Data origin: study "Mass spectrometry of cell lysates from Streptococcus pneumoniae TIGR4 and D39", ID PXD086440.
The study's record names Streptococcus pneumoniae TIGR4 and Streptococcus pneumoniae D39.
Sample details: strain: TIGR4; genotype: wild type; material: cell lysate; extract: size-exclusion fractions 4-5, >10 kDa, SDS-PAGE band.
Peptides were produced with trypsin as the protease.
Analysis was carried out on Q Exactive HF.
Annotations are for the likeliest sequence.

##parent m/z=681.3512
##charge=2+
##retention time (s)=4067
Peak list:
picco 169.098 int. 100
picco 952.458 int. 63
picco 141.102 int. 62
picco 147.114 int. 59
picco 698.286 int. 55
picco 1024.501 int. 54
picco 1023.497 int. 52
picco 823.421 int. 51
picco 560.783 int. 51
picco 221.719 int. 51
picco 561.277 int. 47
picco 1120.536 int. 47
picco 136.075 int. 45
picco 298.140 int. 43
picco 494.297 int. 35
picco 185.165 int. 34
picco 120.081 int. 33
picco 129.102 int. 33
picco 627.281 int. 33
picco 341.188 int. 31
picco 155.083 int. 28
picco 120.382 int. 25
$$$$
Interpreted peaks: 952.46 -> y8, 147.11 -> y1, 1024.50 -> y9 isotope, 1023.50 -> y9, 823.42 -> y7, 560.78 -> y10²⁺, 1120.54 -> y10, 136.08 -> imm(Y), 298.14 -> PAE internal, 494.30 -> y4, 129.10 -> y1-H2O
Putative IDs:
  AGLPAEEAEAYLK, probability 99%
PTMs: none | Molecular formula: C61H96N14O21 | Mass error: +0.3 ppm | Bond coverage: 6 of 12 | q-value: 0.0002 | Species: Streptococcus pneumoniae | Residues the ladder does not order: A1-L3, E7-E9, A10-L12